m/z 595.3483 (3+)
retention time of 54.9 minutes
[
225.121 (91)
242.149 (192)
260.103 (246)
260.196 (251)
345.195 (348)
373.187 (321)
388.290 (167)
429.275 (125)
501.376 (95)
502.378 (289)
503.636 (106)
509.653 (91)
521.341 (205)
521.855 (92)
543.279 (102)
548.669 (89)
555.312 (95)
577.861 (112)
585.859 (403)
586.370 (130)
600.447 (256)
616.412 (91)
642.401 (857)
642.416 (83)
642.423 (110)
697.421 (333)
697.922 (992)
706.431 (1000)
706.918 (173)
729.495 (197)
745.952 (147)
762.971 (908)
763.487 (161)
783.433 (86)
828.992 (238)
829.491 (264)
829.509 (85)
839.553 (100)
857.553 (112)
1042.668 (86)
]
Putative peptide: GAMLQIEALQEVLKKL
ID confidence: near certain, 99%
Not ruled out: none close
Calculated monoisotopic mass: 1783.0277 Da
Bond coverage: 11 of 15
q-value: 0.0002
Protein match: Cocaine- and amphetamine-regulated transcript protein (Cartpt, P56388)
Location: 62-77
Protein's organism: Mus musculus
Peak annotations: y12^2 (706.431) | y12-NH3^2 (697.922) | y13^2 (762.971) | y11^2 (642.401) | y10^2 (585.859) | a4 (345.195) | y12-H2O^2 (697.421) | b4 (373.187) | y5 (600.447) | y2 (260.196) | b3 (260.103) | y9^2 (521.341) | y6 (729.495) | int(LQ) (242.149) | y3 (388.290) | y7^2 (429.275) | y7 (857.553) | y4 (501.376)

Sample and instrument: The sample analysed here came from Mus musculus. Experimental condition: material: cerebellum; extract: endogenous peptide extract. No enzymatic digestion preceded the measurement of these peptides. Instrument of acquisition: timsTOF HT.